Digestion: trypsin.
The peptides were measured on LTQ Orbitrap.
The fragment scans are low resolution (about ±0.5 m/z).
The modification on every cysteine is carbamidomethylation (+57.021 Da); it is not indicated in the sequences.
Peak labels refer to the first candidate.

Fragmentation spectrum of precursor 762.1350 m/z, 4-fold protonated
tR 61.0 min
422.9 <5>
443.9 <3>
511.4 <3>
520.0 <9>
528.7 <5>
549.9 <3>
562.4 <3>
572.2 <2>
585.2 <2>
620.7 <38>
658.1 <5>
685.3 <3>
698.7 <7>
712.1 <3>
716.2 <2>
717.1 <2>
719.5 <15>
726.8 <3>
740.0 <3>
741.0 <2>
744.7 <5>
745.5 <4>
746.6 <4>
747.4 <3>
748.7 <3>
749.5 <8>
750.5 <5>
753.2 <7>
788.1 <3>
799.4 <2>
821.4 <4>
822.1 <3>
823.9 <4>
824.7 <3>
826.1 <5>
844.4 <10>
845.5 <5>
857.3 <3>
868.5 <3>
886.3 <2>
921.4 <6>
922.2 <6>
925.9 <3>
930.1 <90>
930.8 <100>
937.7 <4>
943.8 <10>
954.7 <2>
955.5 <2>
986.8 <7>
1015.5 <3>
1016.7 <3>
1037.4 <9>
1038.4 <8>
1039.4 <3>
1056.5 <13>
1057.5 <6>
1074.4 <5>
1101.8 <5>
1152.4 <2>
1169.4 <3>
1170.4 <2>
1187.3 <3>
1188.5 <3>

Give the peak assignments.
- 844.4: y8
- 930.1: y17(2+)
- 620.7: y17(3+)
- 572.2: b6
- 685.3: b7
- 799.4: b8
- 886.3: b9
- 1074.4: b11
- 943.8: b27(3+)
- 1056.5: b11-H2O
- 1037.4: y19(2+) or b20(2+)
- 845.5: y8 M+1

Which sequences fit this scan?
SPSGNEINSSTIPDNHPVLNKPALESEAK (99%)

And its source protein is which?
Pre-tRNA-processing protein PTA1 (PTA1, Q01329), residues 183 to 211.